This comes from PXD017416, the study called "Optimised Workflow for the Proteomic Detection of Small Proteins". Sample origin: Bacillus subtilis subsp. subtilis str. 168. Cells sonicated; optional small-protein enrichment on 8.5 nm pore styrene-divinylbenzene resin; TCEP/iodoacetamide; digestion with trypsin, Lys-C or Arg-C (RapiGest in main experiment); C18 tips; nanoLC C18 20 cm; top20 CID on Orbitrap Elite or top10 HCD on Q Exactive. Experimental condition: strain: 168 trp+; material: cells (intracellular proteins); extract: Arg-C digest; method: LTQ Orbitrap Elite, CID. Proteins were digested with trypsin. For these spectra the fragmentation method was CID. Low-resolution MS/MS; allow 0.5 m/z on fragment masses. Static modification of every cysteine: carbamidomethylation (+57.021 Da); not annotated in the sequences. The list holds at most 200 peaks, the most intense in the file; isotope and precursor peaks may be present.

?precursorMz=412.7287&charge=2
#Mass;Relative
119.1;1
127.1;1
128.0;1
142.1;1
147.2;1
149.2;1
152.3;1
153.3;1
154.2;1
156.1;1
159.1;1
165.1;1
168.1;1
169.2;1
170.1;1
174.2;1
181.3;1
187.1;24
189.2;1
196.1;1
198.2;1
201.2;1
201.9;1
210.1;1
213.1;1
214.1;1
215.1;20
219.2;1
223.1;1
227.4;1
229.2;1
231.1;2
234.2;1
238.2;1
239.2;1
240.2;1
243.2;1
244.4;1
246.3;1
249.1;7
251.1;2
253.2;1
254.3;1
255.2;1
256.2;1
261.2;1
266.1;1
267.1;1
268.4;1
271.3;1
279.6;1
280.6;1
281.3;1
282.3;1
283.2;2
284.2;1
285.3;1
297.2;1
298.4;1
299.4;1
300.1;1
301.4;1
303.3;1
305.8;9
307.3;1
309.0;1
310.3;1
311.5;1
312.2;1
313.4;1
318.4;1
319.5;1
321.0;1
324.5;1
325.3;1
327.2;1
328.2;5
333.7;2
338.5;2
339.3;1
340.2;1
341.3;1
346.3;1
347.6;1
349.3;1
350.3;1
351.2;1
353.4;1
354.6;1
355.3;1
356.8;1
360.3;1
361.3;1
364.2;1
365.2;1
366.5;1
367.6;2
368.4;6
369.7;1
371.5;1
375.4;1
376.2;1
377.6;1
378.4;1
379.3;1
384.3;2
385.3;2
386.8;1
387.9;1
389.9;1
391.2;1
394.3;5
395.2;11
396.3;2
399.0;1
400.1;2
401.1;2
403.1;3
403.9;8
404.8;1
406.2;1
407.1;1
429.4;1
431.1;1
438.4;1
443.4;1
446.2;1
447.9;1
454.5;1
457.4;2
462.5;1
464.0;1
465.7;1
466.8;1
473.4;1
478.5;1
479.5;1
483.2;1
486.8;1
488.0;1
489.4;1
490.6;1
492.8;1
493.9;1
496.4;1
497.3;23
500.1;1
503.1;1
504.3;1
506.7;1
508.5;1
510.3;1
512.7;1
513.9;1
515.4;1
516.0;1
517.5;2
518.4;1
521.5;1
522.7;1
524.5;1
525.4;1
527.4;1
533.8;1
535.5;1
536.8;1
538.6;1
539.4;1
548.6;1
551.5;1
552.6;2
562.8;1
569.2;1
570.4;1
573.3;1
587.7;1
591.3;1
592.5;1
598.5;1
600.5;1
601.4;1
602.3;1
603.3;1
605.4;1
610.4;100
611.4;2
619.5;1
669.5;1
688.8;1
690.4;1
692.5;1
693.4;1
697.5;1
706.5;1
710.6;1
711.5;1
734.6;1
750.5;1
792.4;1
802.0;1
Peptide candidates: {"DVIEIVH": "95%"}
Mods: none
Chemical formula: C37H61N9O12
Calculated monoisotopic mass: 823.4440 Da
Precursor error: -1.4 ppm
Share of listed intensity explained: 59%
Bond coverage: 3 of 6
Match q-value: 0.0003
Protein's organism: Bacillus subtilis
Termini: one end was not made by the enzyme
Peak annotations: y3 +IVH = 368.4 | y4 +E = 497.3 | y4++ = 249.1 | y5 +I = 610.4 | y5++ = 305.8 | b2 +DV = 215.1 | b3 +I = 328.2 | b4 +E = 457.4 | a2 = 187.1 | precursor-H2O++ = 403.9 | y5 isotope = 611.4